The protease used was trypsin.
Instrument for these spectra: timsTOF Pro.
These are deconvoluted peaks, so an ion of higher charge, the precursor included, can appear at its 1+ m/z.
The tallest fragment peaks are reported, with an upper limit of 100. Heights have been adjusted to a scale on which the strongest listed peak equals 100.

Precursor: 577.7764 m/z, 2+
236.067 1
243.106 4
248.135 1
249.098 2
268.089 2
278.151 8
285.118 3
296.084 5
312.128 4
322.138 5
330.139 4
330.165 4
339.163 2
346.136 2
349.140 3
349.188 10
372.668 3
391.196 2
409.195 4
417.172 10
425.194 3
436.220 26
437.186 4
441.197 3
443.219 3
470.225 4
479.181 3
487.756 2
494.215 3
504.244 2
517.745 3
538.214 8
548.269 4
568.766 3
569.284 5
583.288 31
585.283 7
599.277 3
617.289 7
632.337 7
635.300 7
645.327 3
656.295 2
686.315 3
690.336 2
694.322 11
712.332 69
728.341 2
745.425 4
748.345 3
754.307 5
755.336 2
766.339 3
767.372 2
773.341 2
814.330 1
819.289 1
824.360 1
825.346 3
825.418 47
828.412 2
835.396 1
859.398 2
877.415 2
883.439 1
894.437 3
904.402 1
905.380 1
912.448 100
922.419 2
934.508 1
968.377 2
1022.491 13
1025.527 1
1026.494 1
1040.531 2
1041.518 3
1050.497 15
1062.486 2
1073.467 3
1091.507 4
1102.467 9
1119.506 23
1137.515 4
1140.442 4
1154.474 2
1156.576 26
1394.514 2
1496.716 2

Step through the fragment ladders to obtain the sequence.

The 2+ precursor ion, m/z 577.7764, has neutral mass 1153.538 Da.

y ions read from the C-terminal end; the starting point is water plus a proton (19.018):
y2 278.151: +259.133 = a gap, perhaps K + M
y3 349.188: +71.037 = A
y4 436.220: +87.032 = S
y5 583.288: +147.068 = F
y6 712.332: +129.044 = E
y7 825.418: +113.086 = L/I
y8 912.448: +87.030 = S
The last y ion falls 242.10 short of MH+, which corresponds to a gap, perhaps N + Q

b series, reading in from the N-terminus, initial value a proton (1.007):
b2 243.106: +242.099 = a gap, perhaps N + Q
b3 330.139: +87.033 = S
b4 443.219: +113.080 = L/I
b? 877.415: +434.196 = a stretch of undetermined residues
Between the last b ion and the whole peptide (MH+ - H2O): 259.12 = a gap, perhaps K + M

Reading, N- to C-terminus: [242.099]SLEFSA[259.133] (unresolved stretches are given as masses). L is written for L/I.

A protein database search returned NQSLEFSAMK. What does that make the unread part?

242.099 Da is NQ, whose residues add up to 242.102.
259.133 Da is MK, whose residues add up to 259.135.
Its calculated mass is 1153.544 Da, and the precursor gives 1153.538.

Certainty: 0.99
Ions assigned: 243.106 b2; 278.151 y2; 312.128 b3-H2O; 330.139 b3; 330.165 SLE internal; 349.188 y3; 436.220 y4; 437.186 FSAM internal; 443.219 b4; 568.766 parent-H2O²⁺; 583.288 y5; 694.322 y6-H2O; 712.332 y6; 825.418 y7; 859.398 b8-H2O; 877.415 b8; 894.437 y8-H2O; 912.448 y8; 1022.491 y9-H2O